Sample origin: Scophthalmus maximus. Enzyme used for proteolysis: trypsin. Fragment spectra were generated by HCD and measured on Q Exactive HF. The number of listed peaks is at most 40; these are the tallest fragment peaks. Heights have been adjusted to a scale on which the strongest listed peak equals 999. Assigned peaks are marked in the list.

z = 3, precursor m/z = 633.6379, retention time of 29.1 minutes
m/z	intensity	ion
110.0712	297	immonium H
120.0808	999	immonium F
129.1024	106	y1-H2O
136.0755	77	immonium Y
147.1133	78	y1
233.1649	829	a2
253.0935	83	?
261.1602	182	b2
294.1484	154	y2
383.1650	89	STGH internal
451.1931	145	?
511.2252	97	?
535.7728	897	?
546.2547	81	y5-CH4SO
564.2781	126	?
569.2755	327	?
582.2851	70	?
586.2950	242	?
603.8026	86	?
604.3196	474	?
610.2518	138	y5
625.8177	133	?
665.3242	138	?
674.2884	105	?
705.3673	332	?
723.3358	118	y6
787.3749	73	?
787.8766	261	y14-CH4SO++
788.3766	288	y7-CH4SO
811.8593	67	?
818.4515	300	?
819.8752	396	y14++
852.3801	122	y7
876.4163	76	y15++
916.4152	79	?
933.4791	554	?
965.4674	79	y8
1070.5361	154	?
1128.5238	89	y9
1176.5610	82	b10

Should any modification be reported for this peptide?
Yes. Reportable: oxidation on M15.

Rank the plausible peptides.
- FLSTGHQYLEINSDM(+15.99)K | 0.99

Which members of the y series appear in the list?
y1, y2, y5, y6, y7, y8, y9, y14 and y15.